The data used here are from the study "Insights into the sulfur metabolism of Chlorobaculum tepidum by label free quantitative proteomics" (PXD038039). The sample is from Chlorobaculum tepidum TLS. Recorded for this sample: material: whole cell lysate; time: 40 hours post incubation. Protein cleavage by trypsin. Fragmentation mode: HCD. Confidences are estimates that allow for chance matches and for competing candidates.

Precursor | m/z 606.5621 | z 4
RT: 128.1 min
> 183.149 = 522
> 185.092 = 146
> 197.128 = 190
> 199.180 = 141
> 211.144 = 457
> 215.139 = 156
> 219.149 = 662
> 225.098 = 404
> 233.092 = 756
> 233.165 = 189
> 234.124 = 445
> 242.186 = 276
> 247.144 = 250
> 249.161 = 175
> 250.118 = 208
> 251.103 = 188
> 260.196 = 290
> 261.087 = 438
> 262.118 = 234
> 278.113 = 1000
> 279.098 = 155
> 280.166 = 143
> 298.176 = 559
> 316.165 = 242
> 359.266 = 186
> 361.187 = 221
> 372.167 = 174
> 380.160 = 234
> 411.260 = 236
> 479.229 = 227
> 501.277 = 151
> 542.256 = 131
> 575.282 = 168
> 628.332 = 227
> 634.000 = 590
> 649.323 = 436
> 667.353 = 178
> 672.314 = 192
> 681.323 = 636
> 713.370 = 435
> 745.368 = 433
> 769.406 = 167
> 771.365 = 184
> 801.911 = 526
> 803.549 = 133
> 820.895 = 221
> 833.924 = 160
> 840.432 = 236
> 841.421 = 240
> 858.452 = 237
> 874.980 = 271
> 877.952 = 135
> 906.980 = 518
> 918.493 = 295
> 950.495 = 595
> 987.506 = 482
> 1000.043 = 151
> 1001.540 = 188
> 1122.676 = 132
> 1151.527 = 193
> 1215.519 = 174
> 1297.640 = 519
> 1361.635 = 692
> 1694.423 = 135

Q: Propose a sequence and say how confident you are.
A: YNFVSPIIKPDNM[Oxidation]EREDVLK (firm)

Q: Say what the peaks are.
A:
- y2 +LK, 260.196
- y3 +V, 359.266
- y9++, 575.282
- y11 +PD, 1361.635
- y11++, 681.323
- y12++ +K, 745.368
- y13++ +I, 801.911
- y14++ +I, 858.452
- y15++ +P, 906.980
- y16++ +S, 950.495
- y16+++, 634.000
- b2 +YN, 278.113
- y2-H2O, 242.186
- y11-CH4SO, 1297.640
- y11-CH4SO++, 649.323
- y11-H2O++, 672.314
- y12-CH4SO++, 713.370
- y15-CH4SO++, 874.980
- y16-CH4SO++, 918.493
- b2-NH3, 261.087
- a2, 250.118
- SPI-H2O internal, 280.166
- SPI internal, 298.176
- NFV internal, 361.187
- SPII internal, 411.260

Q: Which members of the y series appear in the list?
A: y2, y3, y9, y11, y12, y13, y14, y15 and y16.

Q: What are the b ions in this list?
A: b2.

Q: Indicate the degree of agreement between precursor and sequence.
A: The computed m/z is 606.5623; the error is therefore -0.4 ppm.

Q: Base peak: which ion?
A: The signal at m/z 278.113 is annotated b2: the first 2 residues (YN), charge 1+.